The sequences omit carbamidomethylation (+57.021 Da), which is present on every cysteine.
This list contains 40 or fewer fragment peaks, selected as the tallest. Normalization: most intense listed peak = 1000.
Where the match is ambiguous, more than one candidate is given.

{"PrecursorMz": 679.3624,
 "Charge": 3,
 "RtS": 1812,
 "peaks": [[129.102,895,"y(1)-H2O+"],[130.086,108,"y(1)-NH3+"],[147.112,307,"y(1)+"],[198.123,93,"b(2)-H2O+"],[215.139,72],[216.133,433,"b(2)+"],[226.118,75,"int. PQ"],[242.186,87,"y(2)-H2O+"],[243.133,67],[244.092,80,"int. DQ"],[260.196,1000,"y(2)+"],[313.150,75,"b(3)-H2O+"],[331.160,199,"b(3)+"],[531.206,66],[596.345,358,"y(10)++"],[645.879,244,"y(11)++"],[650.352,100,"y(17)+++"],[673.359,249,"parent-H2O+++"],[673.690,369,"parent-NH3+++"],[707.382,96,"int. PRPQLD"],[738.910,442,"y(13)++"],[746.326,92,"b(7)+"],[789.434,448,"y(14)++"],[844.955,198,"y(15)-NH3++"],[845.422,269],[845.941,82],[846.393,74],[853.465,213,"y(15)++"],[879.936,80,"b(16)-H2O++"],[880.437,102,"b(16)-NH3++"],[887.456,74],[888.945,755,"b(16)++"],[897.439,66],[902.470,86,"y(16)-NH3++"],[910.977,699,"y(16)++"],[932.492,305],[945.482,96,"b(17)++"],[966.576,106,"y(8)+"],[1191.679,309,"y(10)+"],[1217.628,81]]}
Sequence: SKDQTGEVPQPRPQLDLK
Match confidence: 0.99
Modifications: none | Elemental formula: C87H146N26O30 | Theoretical neutral mass: 2035.0698 Da | Mass error: -2.2 ppm | Explained intensity: 88% | Bond coverage: 10 of 17 | Measured neutral mass: 2035.065 Da | Residues whose order the peaks leave open: G6-E7, P9-Q10, P11-D16

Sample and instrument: Fragmentation = HCD. The peptides are synthetic standards.